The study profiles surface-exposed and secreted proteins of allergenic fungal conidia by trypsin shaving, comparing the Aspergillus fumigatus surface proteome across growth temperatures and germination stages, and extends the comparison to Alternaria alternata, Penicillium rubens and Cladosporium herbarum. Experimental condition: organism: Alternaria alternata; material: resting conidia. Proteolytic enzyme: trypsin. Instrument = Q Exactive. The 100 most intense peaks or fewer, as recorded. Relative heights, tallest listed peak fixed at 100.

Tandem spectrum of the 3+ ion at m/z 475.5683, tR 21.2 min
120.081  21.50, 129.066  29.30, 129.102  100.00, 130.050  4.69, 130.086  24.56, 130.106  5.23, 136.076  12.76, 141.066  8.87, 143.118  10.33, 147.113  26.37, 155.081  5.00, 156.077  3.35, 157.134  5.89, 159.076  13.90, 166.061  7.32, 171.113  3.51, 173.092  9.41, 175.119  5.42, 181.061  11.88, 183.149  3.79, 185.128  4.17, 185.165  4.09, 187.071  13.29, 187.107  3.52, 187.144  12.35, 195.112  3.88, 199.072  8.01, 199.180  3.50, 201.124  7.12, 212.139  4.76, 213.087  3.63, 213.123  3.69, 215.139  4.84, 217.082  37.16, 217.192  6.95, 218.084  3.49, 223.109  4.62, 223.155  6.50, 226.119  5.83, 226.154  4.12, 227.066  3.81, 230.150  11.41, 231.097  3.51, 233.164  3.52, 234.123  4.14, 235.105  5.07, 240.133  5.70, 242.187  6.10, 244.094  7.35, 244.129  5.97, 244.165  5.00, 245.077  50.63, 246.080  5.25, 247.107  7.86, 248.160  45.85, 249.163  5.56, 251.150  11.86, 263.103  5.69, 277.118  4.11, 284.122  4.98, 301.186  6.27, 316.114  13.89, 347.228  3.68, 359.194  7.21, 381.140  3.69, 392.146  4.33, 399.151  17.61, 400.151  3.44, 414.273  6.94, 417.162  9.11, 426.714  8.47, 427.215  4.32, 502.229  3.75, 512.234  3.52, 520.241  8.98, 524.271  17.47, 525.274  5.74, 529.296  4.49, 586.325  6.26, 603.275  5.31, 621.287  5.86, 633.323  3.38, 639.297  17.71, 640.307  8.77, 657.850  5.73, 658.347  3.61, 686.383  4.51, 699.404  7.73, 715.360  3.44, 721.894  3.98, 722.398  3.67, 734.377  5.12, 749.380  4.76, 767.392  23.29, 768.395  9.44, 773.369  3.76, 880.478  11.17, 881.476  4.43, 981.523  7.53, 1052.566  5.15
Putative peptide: GADEATIKDFETK
How sure: firm, 99%
Modifications: none | Molecular formula: C61H97N15O24 | Mass error: -0.0 ppm | Explained intensity: 46% | Bonds covered: 10 of 12 | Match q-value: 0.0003 | Observed mass: 1423.683 Da | Residues whose order the peaks leave open: G1-A2, F10-E11
Peak labels:
147.113 y1
248.160 y2
524.271 y4
639.297 y5
767.392 y6
880.478 y7
981.523 y8
1052.566 y9
129.066 b2
244.094 b3
129.102 y1-H2O
130.086 y1-NH3
230.150 y2-H2O
359.194 y3-H2O
621.287 y5-H2O
749.380 y6-H2O
316.114 internal ADE
392.146 internal DFE
414.273 internal ATIK
417.162 internal DEAT
520.241 internal KDFE
120.081 immonium F
130.106 y1-H2O iso1
249.163 y2 iso1
525.274 y4 iso1
768.395 y6 iso1
881.476 y7 iso1